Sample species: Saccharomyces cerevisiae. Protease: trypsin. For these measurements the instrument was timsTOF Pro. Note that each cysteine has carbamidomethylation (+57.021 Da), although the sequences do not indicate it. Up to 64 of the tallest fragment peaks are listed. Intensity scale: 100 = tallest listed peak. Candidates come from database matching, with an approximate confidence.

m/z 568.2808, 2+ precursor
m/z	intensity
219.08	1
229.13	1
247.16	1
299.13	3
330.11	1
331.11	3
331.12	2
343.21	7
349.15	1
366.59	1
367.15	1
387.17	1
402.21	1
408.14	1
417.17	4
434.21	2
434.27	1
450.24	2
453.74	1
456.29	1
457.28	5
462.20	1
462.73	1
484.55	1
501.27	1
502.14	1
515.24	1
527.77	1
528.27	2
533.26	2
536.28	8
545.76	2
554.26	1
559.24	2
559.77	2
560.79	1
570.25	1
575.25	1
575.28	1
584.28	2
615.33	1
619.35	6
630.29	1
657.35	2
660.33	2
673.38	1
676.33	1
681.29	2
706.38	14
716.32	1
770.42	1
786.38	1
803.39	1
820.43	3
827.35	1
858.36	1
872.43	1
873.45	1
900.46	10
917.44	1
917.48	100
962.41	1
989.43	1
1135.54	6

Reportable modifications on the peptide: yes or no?
Yes, the following: oxidation on M2.

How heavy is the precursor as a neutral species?
Applying (m/z − 1.00728) × 2 yields 1134.547 Da.

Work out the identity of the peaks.
y3 +PAR (343.21), y4 +L (456.29), y5 +Y (619.35), y6 +S (706.38), y7 +N (820.43), y8 +P (917.48), b2 +AM(ox) (219.08), y2-NH3 (229.13), y7-NH3 (803.39), y7-NH3++ (402.21), y8-NH3 (900.46), y8-H2O++ (450.24), parent-CH4SO++ (536.28), parent-NH3++ (559.77), PNSY internal (462.20), PNSYL internal (575.28)

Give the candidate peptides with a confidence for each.
AM(ox)PNSYLPAR (almost certain, 99%)

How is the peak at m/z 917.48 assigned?
m/z 917.48 is labelled y8, which refers to the last 8 residues (PNSYLPAR), charge 1+.

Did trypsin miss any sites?
None present.

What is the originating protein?
Squalene epoxidase ERG1 (ERG1, P32476), residues 314 to 323.

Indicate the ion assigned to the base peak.
m/z 917.48 represents y8, namely the last 8 residues (PNSYLPAR), charge 1+.